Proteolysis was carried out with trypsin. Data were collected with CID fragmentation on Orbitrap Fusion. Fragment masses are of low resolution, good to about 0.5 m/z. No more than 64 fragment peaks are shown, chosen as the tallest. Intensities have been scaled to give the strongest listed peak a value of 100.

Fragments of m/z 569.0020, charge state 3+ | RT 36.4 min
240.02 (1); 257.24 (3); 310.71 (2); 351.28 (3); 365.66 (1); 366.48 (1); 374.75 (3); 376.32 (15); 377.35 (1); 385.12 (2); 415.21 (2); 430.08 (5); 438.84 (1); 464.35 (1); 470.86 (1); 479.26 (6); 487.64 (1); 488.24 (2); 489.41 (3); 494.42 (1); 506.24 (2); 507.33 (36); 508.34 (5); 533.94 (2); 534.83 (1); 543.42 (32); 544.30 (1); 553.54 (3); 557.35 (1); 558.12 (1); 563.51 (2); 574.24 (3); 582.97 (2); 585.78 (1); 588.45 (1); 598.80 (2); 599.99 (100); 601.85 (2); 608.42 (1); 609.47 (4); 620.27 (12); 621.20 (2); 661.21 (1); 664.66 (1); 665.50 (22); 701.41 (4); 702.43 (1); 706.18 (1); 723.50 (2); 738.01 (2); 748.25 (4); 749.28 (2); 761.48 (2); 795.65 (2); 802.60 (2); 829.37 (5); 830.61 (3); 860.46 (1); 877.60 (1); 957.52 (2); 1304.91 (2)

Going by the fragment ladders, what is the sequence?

The neutral mass is 1703.984 Da for the 3+ precursor at m/z 569.0020.

y fragments, read from the C-terminus, starting with one water and one proton (19.018):
y1 376.32: +357.30 = K(+229.16)
y2 507.33: +131.01 = M
y3 620.27: +112.94 = L/I
y4 748.25: +127.98 = Q
MH+ - last y ion: 956.74 = residues left unassigned

b series, reading in from the N-terminus, initial value a proton (1.007):
b(n) 701.41: +700.40 = perhaps K(+229.16) + N, after taking off the terminal +229.16 (order unknown)
b(n) 829.37: +127.96 = Q
b(n) 957.52: +128.15 = Q

Result: <gap 700.40>QQQLMK(+229.16), incomplete where a mass is shown. Each L may be isoleucine.

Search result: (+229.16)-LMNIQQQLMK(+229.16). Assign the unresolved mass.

Gap 700.40 -> (+229.16)-LMNI (700.414)
The whole peptide comes to 1703.983 Da, against 1703.984 measured.

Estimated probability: 0.99
Interpreted peaks: 376.32 (y1), 507.33 (y2), 620.27 (y3), 748.25 (y4), 374.75 (y4^2), 701.41 (b4), 351.28 (b4^2), 829.37 (b5), 415.21 (b5^2), 957.52 (b6), 479.26 (b6^2), 543.42 (b7^2), 599.99 (b8^2), 665.50 (b9^2), 489.41 (y2-H2O), 377.35 (y1 iso1), 508.34 (y2 iso1), 621.20 (y3 iso1), 702.43 (b4 iso1), 749.28 (y4 iso1)